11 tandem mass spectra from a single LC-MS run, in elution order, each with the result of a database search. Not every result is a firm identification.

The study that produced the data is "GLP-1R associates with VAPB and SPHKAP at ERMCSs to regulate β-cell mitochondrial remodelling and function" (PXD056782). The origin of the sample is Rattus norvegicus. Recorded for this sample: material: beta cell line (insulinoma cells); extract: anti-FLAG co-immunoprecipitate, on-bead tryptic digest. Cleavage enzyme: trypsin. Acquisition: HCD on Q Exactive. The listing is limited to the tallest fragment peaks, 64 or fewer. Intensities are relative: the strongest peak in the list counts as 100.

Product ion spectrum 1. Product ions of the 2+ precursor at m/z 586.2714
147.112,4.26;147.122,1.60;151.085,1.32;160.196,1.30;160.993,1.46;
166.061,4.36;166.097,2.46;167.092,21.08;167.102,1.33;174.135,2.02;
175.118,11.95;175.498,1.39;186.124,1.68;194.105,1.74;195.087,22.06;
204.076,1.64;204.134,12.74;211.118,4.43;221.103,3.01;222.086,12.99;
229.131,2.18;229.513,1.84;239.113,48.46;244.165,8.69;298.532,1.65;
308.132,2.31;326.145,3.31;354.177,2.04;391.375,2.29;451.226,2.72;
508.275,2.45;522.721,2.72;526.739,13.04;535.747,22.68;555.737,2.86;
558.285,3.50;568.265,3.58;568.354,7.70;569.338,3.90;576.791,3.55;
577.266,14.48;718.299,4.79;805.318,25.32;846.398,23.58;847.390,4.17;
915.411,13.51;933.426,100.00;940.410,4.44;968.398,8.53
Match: THSGGITYEGK + a sodium ion in place of a proton (+21.982 Da) (site open) [90%]
Observed mass: 1170.528 Da
Labelled peaks: 147.112 is y1 +K; 204.134 is y2 +G; 846.398 is y8; 933.426 is y9 +S; 535.747 is y10 2+ +H; 239.113 is b2 +TH; 326.145 is b3 +S; 968.398 is b9; 186.124 is y2-H2O; 915.411 is y9-H2O; 526.739 is y10-H2O 2+; 221.103 is b2-H2O; 308.132 is b3-H2O; 211.118 is a2; 940.410 is a9; 577.266 is p-H2O 2+

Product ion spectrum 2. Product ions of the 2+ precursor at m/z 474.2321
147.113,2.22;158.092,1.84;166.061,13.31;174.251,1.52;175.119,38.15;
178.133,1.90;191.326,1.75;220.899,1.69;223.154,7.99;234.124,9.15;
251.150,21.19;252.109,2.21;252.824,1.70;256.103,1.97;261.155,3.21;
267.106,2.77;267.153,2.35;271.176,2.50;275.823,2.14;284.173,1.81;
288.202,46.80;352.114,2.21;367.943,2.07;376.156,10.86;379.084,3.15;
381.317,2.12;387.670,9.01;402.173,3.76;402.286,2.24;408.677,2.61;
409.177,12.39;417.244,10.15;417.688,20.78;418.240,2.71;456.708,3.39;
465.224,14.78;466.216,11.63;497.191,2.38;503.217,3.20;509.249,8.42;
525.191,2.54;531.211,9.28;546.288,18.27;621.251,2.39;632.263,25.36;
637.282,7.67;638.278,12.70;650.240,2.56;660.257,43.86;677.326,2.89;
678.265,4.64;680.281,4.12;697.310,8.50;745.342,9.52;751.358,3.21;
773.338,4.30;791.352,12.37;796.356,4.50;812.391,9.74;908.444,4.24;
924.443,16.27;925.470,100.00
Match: LHEEELR plus a sodium ion in place of a proton (+21.982 Da), site not determined [70%]; IHEEEIR + a sodium ion in place of a proton (+21.982 Da) (site open) [20%]
I/L variants: identical fragment masses.
Observed mass: 946.450 Da
Labelled peaks, taking the likeliest candidate: 175.119 is y1 +R; 288.202 is y2 +L; 417.244 is y3 +E; 546.288 is y4 +E; 697.310 is y5 +E(+21.98); 417.688 is y6 2+ +H; 251.150 is b2 +LH; 402.173 is b3 +E(+21.98); 531.211 is b4 +E; 660.257 is b5 +E; 773.338 is b6 +L; 158.092 is y1-NH3; 271.176 is y2-NH3; 680.281 is y5-NH3; 409.177 is y6-NH3 2+; 223.154 is a2; 503.217 is a4; 632.263 is a5; 745.342 is a6; 465.224 is p-H2O 2+

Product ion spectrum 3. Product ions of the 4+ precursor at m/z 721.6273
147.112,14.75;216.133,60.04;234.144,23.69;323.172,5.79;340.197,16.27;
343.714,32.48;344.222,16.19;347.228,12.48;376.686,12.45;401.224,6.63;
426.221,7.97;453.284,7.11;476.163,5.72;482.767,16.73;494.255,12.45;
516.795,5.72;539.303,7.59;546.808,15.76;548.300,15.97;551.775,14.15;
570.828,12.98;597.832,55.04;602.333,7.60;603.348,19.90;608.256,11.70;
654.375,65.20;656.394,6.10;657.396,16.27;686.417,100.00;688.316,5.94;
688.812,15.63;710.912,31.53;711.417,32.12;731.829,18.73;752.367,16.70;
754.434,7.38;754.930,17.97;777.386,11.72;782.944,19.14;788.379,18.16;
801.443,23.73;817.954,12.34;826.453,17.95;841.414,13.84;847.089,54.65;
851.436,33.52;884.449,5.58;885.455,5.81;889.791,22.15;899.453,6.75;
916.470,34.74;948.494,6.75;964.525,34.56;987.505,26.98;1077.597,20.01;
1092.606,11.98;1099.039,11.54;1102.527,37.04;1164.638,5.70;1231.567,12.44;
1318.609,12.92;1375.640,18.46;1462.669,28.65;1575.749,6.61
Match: SKKPARPNSEVLLSGSEDADDPNKLSK with an M+1 precursor [99%]
PTMs: none; Formula: C121H204N36O45; Theoretical neutral mass: 2881.4781 Da; Observed mass: 2882.480 Da (M+1 peak)
Labelled peaks: 147.112 is y1 +K; 234.144 is y2 +S; 347.228 is y3 +L; 686.417 is y6 +PNK; 343.714 is y6 2+; 801.443 is y7 +D; 401.224 is y7 2+; 916.470 is y8 +D; 987.505 is y9 +A; 494.255 is y9 2+; 1102.527 is y10 +D; 551.775 is y10 2+; 1231.567 is y11 +E; 1318.609 is y12 +S; 1375.640 is y13 +G; 688.316 is y13 2+; 1462.669 is y14 +S; 731.829 is y14 2+; 1575.749 is y15 +L; 788.379 is y15 2+; 847.089 is y24 3+; 889.791 is y25 3+ +K; 216.133 is b2 +SK; 548.300 is b10 2+; 597.832 is b11 2+ +V; 654.375 is b12 2+ +L; 710.912 is b13 2+ +L; 754.434 is b14 2+ +S; 782.944 is b15 2+ +G; 826.453 is b16 2+ +S; 948.494 is b18 2+ +ED; 1099.039 is b21 2+ +ADD; 899.453 is y8-NH3; 885.455 is y17-H2O 2+; 817.954 is b16-NH3 2+; 340.197 is int(PNK); 453.284 is int(PNKL); 688.812 is y13 2+ isotope; 711.417 is b13 2+ isotope; 754.930 is b14 2+ isotope

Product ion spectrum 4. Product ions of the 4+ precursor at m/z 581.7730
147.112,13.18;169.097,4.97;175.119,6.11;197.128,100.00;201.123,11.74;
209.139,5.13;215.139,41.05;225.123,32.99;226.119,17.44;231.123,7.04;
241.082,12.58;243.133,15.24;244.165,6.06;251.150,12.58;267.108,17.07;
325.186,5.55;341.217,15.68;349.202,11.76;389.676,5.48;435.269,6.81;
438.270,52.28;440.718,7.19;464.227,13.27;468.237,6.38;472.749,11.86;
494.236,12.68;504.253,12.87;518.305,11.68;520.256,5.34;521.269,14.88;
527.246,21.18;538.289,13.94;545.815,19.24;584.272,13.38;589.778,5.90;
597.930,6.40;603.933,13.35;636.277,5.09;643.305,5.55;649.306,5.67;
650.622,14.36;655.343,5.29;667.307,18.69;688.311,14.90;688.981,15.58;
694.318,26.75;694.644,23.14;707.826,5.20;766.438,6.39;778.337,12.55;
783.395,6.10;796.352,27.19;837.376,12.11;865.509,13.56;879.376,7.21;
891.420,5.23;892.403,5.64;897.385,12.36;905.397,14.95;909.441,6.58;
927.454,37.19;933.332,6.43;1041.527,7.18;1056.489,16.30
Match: ELGTLHEEETQEGSQKHEEL with an M+1 precursor [99%]
PTMs: none; Formula: C96H151N27O40; Theoretical neutral mass: 2322.0612 Da; Observed mass: 2323.063 Da (M+1 peak)
Labelled peaks: 527.246 is y4; 655.343 is y5 +K; 783.395 is y6 +Q; 927.454 is y8 +GS; 464.227 is y8 2+; 1056.489 is y9 +E; 643.305 is y11 2+ +TQ; 707.826 is y12 2+ +E; 905.397 is y15 2+ +HEE; 603.933 is y15 3+; 694.318 is y18 3+ +GTL; 243.133 is b2 +EL; 909.441 is b8; 688.311 is b18 3+; 584.272 is y10-NH3 2+; 225.123 is b2-H2O; 891.420 is b8-H2O; 215.139 is a2

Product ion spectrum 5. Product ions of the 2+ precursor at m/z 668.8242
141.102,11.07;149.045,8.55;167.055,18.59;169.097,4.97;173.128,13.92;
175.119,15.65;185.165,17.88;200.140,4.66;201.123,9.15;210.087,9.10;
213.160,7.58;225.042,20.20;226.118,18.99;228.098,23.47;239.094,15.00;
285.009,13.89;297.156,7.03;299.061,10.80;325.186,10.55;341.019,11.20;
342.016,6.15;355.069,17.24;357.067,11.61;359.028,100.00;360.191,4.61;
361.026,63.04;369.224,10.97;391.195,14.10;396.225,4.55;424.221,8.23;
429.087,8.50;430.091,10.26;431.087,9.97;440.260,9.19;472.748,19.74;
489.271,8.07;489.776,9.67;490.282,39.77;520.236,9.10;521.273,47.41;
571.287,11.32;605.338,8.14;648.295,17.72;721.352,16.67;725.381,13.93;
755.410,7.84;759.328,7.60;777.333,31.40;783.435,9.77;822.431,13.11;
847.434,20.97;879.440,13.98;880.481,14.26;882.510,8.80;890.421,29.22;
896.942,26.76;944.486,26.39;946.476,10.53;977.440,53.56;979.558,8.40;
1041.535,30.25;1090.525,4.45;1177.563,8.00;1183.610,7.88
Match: ASSLSLEQESER with an M+1 precursor [99%]
PTMs: none; Formula: C53H90N16O24; Theoretical neutral mass: 1334.6314 Da; Observed mass: 1335.634 Da (M+1 peak)
Labelled peaks: 175.119 is y1 +R; 391.195 is y3 +SE; 520.236 is y4 +E; 648.295 is y5 +Q; 777.333 is y6 +E; 890.421 is y7 +L; 977.440 is y8 +S; 1090.525 is y9 +L; 1177.563 is y10 +S; 759.328 is y6-H2O; 228.098 is b3-H2O

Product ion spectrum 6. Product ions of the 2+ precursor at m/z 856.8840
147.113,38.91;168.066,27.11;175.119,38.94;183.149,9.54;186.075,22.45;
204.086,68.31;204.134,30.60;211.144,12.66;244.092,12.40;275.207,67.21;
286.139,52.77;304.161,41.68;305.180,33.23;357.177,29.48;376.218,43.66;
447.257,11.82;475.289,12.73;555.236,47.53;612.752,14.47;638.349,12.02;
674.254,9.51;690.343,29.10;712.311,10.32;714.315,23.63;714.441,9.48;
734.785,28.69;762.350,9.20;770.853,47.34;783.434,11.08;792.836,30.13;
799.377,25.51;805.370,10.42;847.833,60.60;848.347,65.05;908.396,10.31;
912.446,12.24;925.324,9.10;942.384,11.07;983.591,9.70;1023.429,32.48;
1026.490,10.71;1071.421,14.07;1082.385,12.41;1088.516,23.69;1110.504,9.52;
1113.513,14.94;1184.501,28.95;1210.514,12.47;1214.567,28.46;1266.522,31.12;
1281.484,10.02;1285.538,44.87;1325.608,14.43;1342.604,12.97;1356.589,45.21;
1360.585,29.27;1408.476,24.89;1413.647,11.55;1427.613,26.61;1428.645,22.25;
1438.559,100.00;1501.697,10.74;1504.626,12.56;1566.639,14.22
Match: GDIAATLEDDNEGDKK, carrying a sodium ion in place of a proton (+21.982 Da) at an undetermined site [90%]
Observed mass: 1711.753 Da
Labelled peaks: 147.113 is y1 +K; 275.207 is y2 +K; 447.257 is y4 +GD; 690.343 is y6 +NE; 805.370 is y7 +D; 942.384 is y8 +D(+21.98); 1071.421 is y9 +E; 1184.501 is y10 +L; 1285.538 is y11 +T; 1356.589 is y12 +A; 1427.613 is y13 +A; 714.315 is y13 2+; 770.853 is y14 2+ +I; 286.139 is b3 +GDI; 357.177 is b4 +A; 908.396 is b9; 1023.429 is b10 +D; 1266.522 is b12 +NE; 1438.559 is b14 +GD; 1566.639 is b15 +K; 762.350 is y14-NH3 2+; 244.092 is int(NE)

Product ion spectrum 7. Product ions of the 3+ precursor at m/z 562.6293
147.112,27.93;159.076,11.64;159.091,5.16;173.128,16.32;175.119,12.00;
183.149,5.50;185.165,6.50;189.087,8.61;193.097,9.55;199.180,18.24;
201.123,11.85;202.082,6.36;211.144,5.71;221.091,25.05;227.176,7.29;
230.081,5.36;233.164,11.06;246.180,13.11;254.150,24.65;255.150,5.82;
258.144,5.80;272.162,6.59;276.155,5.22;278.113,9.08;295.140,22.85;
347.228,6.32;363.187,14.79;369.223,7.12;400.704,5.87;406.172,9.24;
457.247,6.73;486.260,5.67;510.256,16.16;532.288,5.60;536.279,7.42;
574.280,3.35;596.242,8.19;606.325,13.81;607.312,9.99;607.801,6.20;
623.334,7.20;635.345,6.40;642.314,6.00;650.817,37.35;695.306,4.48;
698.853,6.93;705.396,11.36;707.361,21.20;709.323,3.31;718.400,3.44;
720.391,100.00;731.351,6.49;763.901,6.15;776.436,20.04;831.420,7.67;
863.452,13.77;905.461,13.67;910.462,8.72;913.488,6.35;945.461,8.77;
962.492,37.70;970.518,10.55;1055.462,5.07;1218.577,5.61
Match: ASLLSNEGHAVTMQVK with an M+1 precursor [99%]
PTMs: none; Formula: C71H121N21O24S; Theoretical neutral mass: 1683.8614 Da; Observed mass: 1684.866 Da (M+1 peak)
Labelled peaks: 147.112 is y1 +K; 246.180 is y2 +V; 606.325 is y5 +TMQ; 705.396 is y6 +V; 776.436 is y7 +A; 913.488 is y8 +H; 457.247 is y8 2+; 970.518 is y9 +G; 607.312 is y11 2+ +NE; 650.817 is y12 2+ +S; 707.361 is y13 2+ +L; 763.901 is y14 2+ +L; 159.076 is b2 +AS; 272.162 is b3 +L; 642.314 is y12-NH3 2+; 698.853 is y13-NH3 2+; 254.150 is b3-H2O

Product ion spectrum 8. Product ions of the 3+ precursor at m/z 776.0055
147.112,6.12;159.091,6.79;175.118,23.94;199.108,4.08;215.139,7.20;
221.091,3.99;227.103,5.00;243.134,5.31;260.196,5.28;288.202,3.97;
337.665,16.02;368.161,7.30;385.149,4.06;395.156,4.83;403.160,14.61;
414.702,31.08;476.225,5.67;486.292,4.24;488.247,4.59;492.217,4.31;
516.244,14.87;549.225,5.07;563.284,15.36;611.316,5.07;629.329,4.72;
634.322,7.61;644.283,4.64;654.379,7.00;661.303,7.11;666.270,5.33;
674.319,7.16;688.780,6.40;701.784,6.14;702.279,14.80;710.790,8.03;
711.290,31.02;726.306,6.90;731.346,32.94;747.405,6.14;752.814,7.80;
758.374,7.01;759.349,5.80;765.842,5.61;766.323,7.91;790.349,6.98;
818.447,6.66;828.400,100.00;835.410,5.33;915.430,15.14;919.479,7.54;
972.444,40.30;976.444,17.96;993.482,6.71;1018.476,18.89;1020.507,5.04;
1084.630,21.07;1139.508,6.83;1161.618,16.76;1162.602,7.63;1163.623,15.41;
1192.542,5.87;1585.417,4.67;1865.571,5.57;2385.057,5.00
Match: AAENNSGVESSSGYGSPGPTWDR with an M+1 precursor [85%]
PTMs: none; Formula: C96H141N29O39; Theoretical neutral mass: 2323.9941 Da; Observed mass: 2324.995 Da (M+1 peak)
Labelled peaks: 175.118 is y1 +R; 476.225 is y3 +WD; 674.319 is y5 +PT; 337.665 is y5 2+; 731.346 is y6 +G; 828.400 is y7 +P; 414.702 is y7 2+; 915.430 is y8 +S; 972.444 is y9 +G; 1192.542 is y11 +GY; 368.161 is b4-H2O; 726.306 is b8-NH3; 199.108 is int(PT); 221.091 is int(GY); 385.149 is int(TWD-H2O); 395.156 is int(SSGY); 403.160 is int(TWD); 159.091 is imm(W)

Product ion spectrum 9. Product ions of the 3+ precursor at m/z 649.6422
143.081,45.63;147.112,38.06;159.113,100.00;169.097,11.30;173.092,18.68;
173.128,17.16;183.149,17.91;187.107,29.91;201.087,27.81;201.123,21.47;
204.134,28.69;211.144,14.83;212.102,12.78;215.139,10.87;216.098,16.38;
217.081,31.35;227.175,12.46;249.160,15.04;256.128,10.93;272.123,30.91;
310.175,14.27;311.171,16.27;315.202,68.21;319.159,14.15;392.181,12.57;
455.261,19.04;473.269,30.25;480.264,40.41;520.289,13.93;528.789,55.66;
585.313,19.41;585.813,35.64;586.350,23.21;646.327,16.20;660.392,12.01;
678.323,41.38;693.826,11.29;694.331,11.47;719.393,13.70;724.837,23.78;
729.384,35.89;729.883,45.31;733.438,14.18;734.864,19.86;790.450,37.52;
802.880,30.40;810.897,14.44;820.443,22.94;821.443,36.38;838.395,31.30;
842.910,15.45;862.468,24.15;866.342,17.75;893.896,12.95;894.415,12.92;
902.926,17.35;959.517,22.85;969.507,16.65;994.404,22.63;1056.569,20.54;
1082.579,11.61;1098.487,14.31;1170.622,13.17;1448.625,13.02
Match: AAEAGVTEDQYGFLGTPAK with a sodium ion in place of a proton (+21.982 Da); the site is not settled [90%]
Observed mass: 1945.905 Da
Labelled peaks: 147.112 is y1 +K; 315.202 is y3 +PA; 473.269 is y5 +GT; 586.350 is y6 +L; 790.450 is y8 +GF; 724.837 is y13 2+; 802.880 is y15 2+ +GV; 838.395 is y16 2+ +A; 902.926 is y17 2+ +E; 143.081 is b2 +AA; 272.123 is b3 +E; 866.342 is b9; 994.404 is b10 +Q; 201.123 is y2-NH3; 455.261 is y5-H2O; 894.415 is y17-NH3 2+; 256.128 is int(GTP)

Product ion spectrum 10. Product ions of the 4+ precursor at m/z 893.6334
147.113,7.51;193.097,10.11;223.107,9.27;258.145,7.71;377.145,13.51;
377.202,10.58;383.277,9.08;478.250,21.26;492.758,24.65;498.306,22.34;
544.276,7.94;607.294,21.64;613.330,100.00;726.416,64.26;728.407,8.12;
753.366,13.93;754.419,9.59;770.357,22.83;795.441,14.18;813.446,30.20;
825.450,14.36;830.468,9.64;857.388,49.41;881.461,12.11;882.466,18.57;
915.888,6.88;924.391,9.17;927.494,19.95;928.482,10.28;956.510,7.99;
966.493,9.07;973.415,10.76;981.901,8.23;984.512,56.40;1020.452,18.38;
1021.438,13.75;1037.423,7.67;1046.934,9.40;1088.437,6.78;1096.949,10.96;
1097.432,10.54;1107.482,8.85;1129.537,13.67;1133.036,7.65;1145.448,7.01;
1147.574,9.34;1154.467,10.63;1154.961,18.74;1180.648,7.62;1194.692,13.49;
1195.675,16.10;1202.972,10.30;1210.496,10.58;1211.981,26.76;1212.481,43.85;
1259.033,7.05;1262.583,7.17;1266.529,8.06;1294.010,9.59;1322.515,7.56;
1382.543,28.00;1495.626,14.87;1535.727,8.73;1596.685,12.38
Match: RLLDDISNGYDDTEDGGHTLGDCSYSYETTEK with an M+2 precursor [99%]
PTMs: none; Formula: C148H221N39O62S; Theoretical neutral mass: 3568.5060 Da; Observed mass: 3570.504 Da (M+2 peak)
Labelled peaks: 147.113 is y1 +K; 377.202 is y3 +TE; 478.250 is y4 +T; 607.294 is y5 +E; 770.357 is y6 +Y; 857.388 is y7 +S; 1020.452 is y8 +Y; 1107.482 is y9 +S; 1210.496 is y10 +C; 1382.543 is y12 +GD; 1495.626 is y13 +L; 1596.685 is y14 +T; 924.391 is y17 2+ +GGH; 981.901 is y18 2+ +D; 1096.949 is y20 2+ +TE; 1154.467 is y21 2+ +D; 1211.981 is y22 2+ +D; 383.277 is b3 +RLL; 498.306 is b4 +D; 613.330 is b5 +D; 726.416 is b6 +I; 813.446 is b7 +S; 927.494 is b8 +N; 984.512 is b9 +G; 492.758 is b9 2+; 1147.574 is b10 +Y; 258.145 is y2-H2O; 1037.423 is y19-H2O 2+; 1088.437 is y20-NH3 2+; 1145.448 is y21-H2O 2+; 1202.972 is y22-H2O 2+; 795.441 is b7-H2O; 966.493 is b9-H2O; 1266.529 is b24-H2O 2+; 956.510 is a9; 1154.961 is y21 2+ isotope; 1212.481 is y22 2+ isotope

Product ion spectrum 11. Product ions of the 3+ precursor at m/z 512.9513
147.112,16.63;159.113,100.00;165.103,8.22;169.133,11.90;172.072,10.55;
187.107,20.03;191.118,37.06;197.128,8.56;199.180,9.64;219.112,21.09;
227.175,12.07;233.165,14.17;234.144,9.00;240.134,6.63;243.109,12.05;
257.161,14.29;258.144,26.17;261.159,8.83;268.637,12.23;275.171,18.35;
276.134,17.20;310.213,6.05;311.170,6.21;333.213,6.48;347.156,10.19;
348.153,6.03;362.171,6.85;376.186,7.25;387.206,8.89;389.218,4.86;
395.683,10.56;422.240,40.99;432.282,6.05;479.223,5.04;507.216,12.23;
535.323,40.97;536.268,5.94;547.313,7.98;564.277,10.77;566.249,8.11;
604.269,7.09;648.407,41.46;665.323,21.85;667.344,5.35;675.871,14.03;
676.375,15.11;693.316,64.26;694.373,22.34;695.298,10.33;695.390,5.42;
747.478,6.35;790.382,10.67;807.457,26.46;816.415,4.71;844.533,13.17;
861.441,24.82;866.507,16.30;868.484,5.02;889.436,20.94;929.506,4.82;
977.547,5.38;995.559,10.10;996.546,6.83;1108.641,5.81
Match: SVGNAIEPVILFQK + a sodium ion in place of a proton (+21.982 Da) (site open) [90%]
Observed mass: 1535.832 Da
Labelled peaks: 147.112 is y1 +K; 275.171 is y2 +Q; 422.240 is y3 +F; 535.323 is y4 +L; 648.407 is y5 +I; 747.478 is y6 +V; 844.533 is y7 +P; 995.559 is y8 +E(+21.98); 1108.641 is y9 +I; 675.871 is y12 2+ +GNA; 187.107 is b2 +SV; 693.316 is b7; 790.382 is b8 +P; 889.436 is b9 +V; 257.161 is y2-H2O; 258.144 is y2-NH3; 977.547 is y8-H2O; 159.113 is a2; 665.323 is a7; 861.441 is a9; 169.133 is int(PV-CO); 172.072 is int(GN); 197.128 is int(PV); 199.180 is int(IL-CO); 227.175 is int(IL); 233.165 is int(LF-CO); 243.109 is int(GNA); 261.159 is int(LF); 276.134 is int(FQ); 310.213 is int(PVI); 348.153 is int(E(+21.98)PV); 362.171 is int(IE(+21.98)P); 389.218 is int(LFQ); 676.375 is y12 2+ isotope